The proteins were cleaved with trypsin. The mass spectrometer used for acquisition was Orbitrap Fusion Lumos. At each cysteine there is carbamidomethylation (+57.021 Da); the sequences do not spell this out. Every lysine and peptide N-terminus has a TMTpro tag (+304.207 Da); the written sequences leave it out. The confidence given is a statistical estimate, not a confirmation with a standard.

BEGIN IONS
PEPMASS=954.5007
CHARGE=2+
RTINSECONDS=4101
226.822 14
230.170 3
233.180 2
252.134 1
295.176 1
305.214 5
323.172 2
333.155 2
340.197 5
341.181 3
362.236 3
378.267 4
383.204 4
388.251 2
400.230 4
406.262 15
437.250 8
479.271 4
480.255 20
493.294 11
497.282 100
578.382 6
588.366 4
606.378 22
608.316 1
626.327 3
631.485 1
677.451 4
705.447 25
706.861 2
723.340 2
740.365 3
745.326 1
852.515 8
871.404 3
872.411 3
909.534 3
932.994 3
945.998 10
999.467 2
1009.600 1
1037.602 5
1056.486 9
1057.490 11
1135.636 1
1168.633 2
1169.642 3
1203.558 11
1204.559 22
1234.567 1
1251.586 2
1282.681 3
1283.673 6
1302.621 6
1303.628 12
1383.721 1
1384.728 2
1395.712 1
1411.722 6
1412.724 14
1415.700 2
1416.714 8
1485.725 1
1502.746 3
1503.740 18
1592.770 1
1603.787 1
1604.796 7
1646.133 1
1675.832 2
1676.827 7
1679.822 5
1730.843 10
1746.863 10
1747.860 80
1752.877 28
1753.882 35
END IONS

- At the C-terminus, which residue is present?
  Arginine, i.e. R.

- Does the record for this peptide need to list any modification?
  No, nothing to report.

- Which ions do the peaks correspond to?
  y4	400.230
y5 +P	497.282
y6 +E	626.327
y7 +N	740.365
y8 +M	871.404
y9 +Q	999.467
y10 +G	1056.486
y11 +F	1203.558
y12 +V	1302.621
y13 +L	1415.700
y14 +S	1502.746
b1 +T	406.262
b2 +S	493.294
b3 +L	606.378
b4 +V	705.447
b5 +F	852.515
b6 +G	909.534
b7 +Q	1037.602
b8 +M	1168.633
b9 +N	1282.681
b10 +E	1411.722
y4-NH3	383.204
y5-NH3	480.255
y6-H2O	608.316
y7-NH3	723.340
y14-NH3	1485.725
b3-H2O	588.366
a1	378.267
a3	578.382
a4	677.451
a7	1009.600
a10	1383.721
prec-NH3²⁺	945.998
PPG internal	252.134
PPGA internal	323.172
FGQ internal	333.155
whole tag	305.214
y8+i	872.411
y10+i	1057.490
b8+i	1169.642

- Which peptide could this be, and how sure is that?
  TSLVFGQMNEPPGAR [0.99]

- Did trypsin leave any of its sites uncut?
  The peptide contains none.

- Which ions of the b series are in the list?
  b1, b2, b3, b4, b5, b6, b7, b8, b9 and b10.

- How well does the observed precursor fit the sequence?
  The m/z calculates to 954.5021, so the error is -1.4 ppm.